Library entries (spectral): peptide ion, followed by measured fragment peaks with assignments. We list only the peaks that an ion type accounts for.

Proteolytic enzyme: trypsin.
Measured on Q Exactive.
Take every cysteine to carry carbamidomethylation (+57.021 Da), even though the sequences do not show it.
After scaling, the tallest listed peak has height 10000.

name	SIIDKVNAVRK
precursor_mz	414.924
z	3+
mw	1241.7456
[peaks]
mass_to_charge=101.108; height=231; label=imm. K
mass_to_charge=129.103; height=5815; label=y1-H2O
mass_to_charge=130.087; height=762; label=y1-NH3
mass_to_charge=147.113; height=1522; label=y1
mass_to_charge=171.114; height=272; label=int. AV
mass_to_charge=173.129; height=10000; label=a2
mass_to_charge=183.113; height=678; label=b2-H2O
mass_to_charge=201.124; height=1555; label=b2
mass_to_charge=229.119; height=562; label=int. ID
mass_to_charge=244.130; height=1010; label=int. DK
mass_to_charge=285.158; height=301; label=int. VNA
mass_to_charge=286.188; height=202; label=y2-NH3
mass_to_charge=303.215; height=205; label=y2
mass_to_charge=343.199; height=214; label=int. DKV
mass_to_charge=343.720; height=374; label=y6^2+
mass_to_charge=402.286; height=270; label=y3
mass_to_charge=456.285; height=649; label=int. IDKV
mass_to_charge=456.771; height=319; label=y8-NH3^2+
mass_to_charge=473.320; height=661; label=y4
mass_to_charge=570.338; height=564; label=y5-NH3
mass_to_charge=587.364; height=3740; label=y5
mass_to_charge=669.409; height=355; label=y6-NH3
mass_to_charge=686.433; height=4131; label=y6
mass_to_charge=797.508; height=443; label=y7-NH3
mass_to_charge=814.527; height=2371; label=y7
mass_to_charge=912.522; height=135; label=y8-NH3
mass_to_charge=929.554; height=2505; label=y8
mass_to_charge=1042.646; height=1046; label=y9
//
ID confidence: high, 99%

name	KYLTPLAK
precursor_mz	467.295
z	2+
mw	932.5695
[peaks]
mass_to_charge=101.108; height=500; label=a1
mass_to_charge=129.103; height=10000; label=y1-H2O
mass_to_charge=130.087; height=2141; label=y1-NH3
mass_to_charge=136.076; height=2242; label=imm. Y
mass_to_charge=147.113; height=2515; label=y1
mass_to_charge=200.140; height=708; label=y2-H2O
mass_to_charge=201.125; height=237; label=y2-NH3
mass_to_charge=218.150; height=2402; label=y2
mass_to_charge=274.156; height=295; label=b2-H2O
mass_to_charge=275.137; height=175; label=b2-NH3
mass_to_charge=282.182; height=1118; label=int. PLA
mass_to_charge=294.182; height=552; label=int. LTP-H2O
mass_to_charge=312.192; height=302; label=int. LTP
mass_to_charge=331.234; height=463; label=y3
mass_to_charge=378.204; height=182; label=int. YLT
mass_to_charge=383.231; height=132; label=int. TPLA
mass_to_charge=428.289; height=4355; label=y4
mass_to_charge=488.287; height=513; label=b4-H2O
mass_to_charge=506.297; height=624; label=b4
mass_to_charge=529.334; height=760; label=y5
mass_to_charge=642.419; height=713; label=y6
mass_to_charge=699.402; height=217; label=b6-NH3
mass_to_charge=805.484; height=355; label=y7
//
ID confidence: high, 99%